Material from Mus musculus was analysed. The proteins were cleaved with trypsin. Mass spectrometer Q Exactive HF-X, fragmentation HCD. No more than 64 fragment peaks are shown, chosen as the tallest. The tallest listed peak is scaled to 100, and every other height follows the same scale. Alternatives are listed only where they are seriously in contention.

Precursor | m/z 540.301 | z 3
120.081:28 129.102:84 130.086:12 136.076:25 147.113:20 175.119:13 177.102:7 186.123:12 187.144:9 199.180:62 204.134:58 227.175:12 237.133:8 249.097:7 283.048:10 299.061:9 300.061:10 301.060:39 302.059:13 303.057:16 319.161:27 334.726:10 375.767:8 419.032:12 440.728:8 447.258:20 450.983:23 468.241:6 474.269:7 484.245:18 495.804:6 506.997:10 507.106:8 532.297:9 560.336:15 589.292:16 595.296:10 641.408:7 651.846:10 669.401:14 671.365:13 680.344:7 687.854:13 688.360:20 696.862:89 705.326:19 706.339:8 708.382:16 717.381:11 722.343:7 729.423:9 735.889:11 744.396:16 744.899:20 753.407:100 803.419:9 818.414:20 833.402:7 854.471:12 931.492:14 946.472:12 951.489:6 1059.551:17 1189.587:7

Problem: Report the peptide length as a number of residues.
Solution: The peptide is 14 residues long.

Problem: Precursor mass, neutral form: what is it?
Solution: The m/z less the proton mass (1.00728), all multiplied by 3, is 1617.881 Da.

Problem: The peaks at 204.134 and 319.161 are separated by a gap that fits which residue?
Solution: With a residue mass of 115.027, aspartate (D) matches the gap of 115.027.

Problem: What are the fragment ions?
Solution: 147.11 -> y1 +K | 204.13 -> y2 +G | 319.16 -> y3 +D | 447.26 -> y4 +K | 560.34 -> y5 +L | 803.42 -> y7 +DQ | 696.86 -> y12²⁺ | 753.41 -> y13²⁺ +L | 227.18 -> b2 +IL | 669.40 -> b6 | 931.49 -> b8 +FD | 1059.55 -> b9 +Q | 708.38 -> b12²⁺ +LKD | 129.10 -> y1-H2O | 130.09 -> y1-NH3 | 186.12 -> y2-H2O | 671.37 -> y6-NH3 | 687.85 -> y12-H2O²⁺ | 688.36 -> y12-NH3²⁺ | 744.40 -> y13-H2O²⁺ | 744.90 -> y13-NH3²⁺ | 199.18 -> a2 | 641.41 -> a6 | 120.08 -> imm F

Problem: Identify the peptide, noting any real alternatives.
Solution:
* ILSRAQFDQLKDGK (99%)